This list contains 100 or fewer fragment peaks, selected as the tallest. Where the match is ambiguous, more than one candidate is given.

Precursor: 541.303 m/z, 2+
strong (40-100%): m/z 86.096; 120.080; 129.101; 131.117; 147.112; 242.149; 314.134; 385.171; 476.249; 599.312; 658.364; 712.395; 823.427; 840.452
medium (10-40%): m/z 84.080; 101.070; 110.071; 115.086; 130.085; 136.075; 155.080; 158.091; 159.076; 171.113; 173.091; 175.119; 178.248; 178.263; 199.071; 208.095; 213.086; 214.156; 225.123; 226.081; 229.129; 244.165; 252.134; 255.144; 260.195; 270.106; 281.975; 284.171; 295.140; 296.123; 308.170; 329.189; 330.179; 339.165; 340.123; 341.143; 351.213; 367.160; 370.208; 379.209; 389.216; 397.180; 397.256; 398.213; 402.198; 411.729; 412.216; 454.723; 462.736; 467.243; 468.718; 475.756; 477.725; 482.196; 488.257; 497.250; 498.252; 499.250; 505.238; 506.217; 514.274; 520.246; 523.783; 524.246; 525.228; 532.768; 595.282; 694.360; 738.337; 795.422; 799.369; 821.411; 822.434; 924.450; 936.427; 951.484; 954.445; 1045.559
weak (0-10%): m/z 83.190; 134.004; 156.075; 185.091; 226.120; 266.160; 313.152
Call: LQQISDHLK
Confidence: 99%
Modified residues: none | Share of listed intensity explained: 39% | Stretches of unproven order: L1-Q2, S5-D6
Assigned peaks: 147.112: y1+, 260.195: y2+, 397.256: y3+, 599.312: y5+, 712.395: y6+, 840.452: y7+, 242.149: b2+, 370.208: b3+, 129.101: y1-H2O+, 130.085: y1-NH3+, 822.434: y7-H2O+, 823.427: y7-NH3+, 411.729: y7-H2O++, 412.216: y7-NH3++, 951.484: y8-NH3+, 475.756: y8-H2O++, 476.249: y8-NH3++, 225.123: b2-NH3+, 214.156: a2+, 340.123: int. SDH, 84.080: imm K-NH3, 86.096: imm L/I, 101.070: imm Q, 110.071: imm H

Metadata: The digest was prepared with trypsin. Frag. method: HCD.